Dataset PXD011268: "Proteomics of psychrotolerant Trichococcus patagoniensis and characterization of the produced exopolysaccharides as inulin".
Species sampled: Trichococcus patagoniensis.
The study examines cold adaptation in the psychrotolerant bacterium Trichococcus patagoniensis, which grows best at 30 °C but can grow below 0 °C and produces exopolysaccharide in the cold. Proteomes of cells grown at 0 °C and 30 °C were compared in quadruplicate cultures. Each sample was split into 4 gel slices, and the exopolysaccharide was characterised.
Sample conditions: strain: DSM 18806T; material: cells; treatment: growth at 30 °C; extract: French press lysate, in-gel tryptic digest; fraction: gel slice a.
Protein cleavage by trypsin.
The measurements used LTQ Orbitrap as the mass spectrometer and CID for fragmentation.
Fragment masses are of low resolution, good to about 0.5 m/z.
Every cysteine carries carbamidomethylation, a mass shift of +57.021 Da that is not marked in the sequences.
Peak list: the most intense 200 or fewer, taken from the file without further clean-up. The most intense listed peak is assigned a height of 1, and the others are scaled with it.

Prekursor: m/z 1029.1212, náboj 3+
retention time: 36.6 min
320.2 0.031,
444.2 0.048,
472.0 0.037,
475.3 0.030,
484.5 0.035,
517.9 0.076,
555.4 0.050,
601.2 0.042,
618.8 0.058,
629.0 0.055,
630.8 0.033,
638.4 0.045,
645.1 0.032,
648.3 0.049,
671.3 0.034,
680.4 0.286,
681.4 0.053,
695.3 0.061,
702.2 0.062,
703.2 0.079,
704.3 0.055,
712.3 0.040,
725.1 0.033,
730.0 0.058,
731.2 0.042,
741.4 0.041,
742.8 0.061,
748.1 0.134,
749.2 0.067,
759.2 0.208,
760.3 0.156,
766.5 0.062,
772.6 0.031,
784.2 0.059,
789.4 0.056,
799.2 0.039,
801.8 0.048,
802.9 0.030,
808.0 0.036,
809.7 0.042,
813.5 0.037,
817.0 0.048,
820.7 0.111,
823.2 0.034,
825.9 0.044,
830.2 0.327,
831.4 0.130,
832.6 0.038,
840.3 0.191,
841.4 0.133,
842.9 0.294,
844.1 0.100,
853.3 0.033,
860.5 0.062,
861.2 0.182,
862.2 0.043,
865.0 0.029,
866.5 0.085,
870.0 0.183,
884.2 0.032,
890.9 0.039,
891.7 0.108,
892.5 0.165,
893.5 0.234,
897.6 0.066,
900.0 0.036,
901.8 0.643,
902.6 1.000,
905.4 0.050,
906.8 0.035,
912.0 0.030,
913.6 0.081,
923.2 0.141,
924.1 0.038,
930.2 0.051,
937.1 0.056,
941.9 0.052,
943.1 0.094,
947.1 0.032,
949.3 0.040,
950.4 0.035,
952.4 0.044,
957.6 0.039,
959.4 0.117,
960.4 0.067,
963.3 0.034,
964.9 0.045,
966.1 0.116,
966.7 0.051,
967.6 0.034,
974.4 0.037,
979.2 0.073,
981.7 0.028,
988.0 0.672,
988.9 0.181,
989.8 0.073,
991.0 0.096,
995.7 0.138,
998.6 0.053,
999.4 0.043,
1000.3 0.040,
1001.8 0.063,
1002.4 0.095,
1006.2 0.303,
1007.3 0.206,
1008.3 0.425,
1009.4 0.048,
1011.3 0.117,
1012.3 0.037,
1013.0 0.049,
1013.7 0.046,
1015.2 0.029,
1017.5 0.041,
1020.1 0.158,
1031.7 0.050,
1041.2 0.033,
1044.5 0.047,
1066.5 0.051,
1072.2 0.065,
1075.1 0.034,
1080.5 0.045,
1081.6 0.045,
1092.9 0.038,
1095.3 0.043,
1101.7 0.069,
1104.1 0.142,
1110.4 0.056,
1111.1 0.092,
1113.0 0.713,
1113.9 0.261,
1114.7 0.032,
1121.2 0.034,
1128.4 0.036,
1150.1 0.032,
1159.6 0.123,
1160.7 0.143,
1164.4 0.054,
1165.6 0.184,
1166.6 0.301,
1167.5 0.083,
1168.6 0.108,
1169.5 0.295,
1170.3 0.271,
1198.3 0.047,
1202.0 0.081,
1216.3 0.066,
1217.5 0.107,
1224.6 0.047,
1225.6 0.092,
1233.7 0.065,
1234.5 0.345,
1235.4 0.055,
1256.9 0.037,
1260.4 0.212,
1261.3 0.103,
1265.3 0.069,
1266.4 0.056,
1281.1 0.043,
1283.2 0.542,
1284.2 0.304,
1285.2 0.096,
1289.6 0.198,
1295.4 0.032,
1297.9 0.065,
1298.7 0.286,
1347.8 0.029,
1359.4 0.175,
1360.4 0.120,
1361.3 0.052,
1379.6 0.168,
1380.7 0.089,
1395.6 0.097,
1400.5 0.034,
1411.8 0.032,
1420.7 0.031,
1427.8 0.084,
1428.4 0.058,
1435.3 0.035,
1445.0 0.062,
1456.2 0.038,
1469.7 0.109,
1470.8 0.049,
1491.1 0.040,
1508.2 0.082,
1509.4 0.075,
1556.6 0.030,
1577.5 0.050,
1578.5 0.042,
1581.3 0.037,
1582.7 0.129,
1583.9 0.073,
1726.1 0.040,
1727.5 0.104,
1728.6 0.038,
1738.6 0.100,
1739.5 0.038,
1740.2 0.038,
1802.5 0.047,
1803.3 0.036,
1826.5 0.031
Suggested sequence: TPEYQELYSGDPQW(+31.99)VTESIAGM(+15.99)AHDGR
Confidence: 90%
Other contenders: none found
Elemental formula: C132H193N35O49S; Error: +0.3 ppm; Share of listed intensity explained: 34%; Bonds covered: 16 of 26; Protein: Formate acetyltransferase (C8U37_10827, A0A2T5IKY9); Precursor neutral mass: 3084.342 Da; Order not shown by the fragments: P2-E3, Y4-Q5, Y8-S9, P12-Q13, E17-I19, M22-D25, G26-R27
Peak labels:
1113.0 → y20++
988.0 → y18++
901.8 → y16++
1283.2 → b11
1234.5 → y22++
830.2 → y8
1284.2 → b11 isotope
1006.2 → b8-H2O
1169.5 → y21++
680.4 → y13++
1260.4 → y12
759.2 → y7
861.2 → b7
1359.4 → y13
1379.6 → y24++
1104.1 → y20-H2O++
995.7 → y26+++
748.1 → b6
831.4 → y8 isotope
1159.6 → y11
1360.4 → y13 isotope
959.4 → y17++
1261.3 → y12 isotope
1427.8 → b25++
913.6 → b15++
749.2 → b6 isotope
702.2 → y6
1577.5 → y14
862.2 → b7 isotope
1578.5 → y14 isotope